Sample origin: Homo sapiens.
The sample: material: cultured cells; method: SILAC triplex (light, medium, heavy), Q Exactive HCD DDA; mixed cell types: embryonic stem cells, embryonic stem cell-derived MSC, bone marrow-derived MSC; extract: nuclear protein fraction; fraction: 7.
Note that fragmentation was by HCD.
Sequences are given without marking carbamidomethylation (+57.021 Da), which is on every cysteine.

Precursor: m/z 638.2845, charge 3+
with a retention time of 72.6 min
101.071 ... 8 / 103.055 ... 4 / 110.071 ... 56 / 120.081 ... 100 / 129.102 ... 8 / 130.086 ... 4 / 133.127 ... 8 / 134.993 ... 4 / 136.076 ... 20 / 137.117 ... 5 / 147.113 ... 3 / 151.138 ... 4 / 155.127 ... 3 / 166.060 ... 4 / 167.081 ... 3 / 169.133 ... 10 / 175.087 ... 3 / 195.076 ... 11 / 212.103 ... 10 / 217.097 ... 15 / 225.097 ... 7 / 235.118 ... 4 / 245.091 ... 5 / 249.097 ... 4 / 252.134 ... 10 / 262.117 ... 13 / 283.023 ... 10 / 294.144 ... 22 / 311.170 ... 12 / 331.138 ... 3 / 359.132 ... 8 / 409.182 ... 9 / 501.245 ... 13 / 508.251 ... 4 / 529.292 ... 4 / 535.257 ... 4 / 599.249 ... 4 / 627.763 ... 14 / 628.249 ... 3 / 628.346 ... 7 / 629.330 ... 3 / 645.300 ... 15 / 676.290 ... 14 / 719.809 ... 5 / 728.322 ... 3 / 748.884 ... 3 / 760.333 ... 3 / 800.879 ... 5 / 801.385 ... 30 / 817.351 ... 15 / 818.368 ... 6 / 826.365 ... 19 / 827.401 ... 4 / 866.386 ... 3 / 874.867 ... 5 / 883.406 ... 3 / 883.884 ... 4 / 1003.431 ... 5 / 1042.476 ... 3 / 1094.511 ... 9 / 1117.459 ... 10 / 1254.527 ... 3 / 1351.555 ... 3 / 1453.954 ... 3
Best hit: FNGGVSPHNWGDSGPPCK, probability 99%
Modified residues: only the fixed ones | Calculated mass: 1911.8322 Da | Mass error: -0.3 ppm | Cleavages seen: 12 of 17 | Protein match: Death domain-associated protein 6 (DAXX, Q9UER7) | Location: 613-630 | Protein's organism: Homo sapiens | Measured neutral mass: 1911.832 Da
Ion assignments: 110.071 = immonium H, 120.081 = immonium F, 129.102 = y1-H2O, 130.086 = y1-NH3, 147.113 = y1, 235.118 = int PH, 245.091 = b2-NH3, 252.134 = int GPP, 262.117 = b2, 359.132 = b4-NH3, 409.182 = y8^2+, 501.245 = y4, 627.763 = y11^2+, 645.300 = y6, 676.290 = y12^2+, 719.809 = y13^2+, 760.333 = y7, 817.351 = y8, 826.365 = y16^2+, 874.867 = b17-H2O^2+, 883.406 = y17^2+, 883.884 = b17^2+, 1003.431 = y9, 1117.459 = y10, 1254.527 = y11